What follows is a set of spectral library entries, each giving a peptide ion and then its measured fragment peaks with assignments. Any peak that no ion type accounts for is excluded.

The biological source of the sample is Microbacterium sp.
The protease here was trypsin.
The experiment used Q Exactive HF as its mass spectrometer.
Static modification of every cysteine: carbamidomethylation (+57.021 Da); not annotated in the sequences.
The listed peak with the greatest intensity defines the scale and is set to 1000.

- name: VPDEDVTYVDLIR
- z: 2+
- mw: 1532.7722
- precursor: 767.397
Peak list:
{1337.6576, 687} <y11+>
{1222.6279, 160} <y10+>
{1093.5912, 219} <y9+>
{978.5767, 226} <y8+>
{879.4905, 1000} <y7+>
{778.4495, 557} <y6+>
{556.2231, 209} <b5+>
{457.1569, 439} <internal-PDED>
{401.2875, 241} <y3+>
{342.1291, 225} <internal-PDE>
{213.0875, 506} <internal-PD>
{175.1186, 458} <y1+>
{169.1343, 138} <a2+>
{136.0763, 183} <imm(Y)>
Confidence: 99%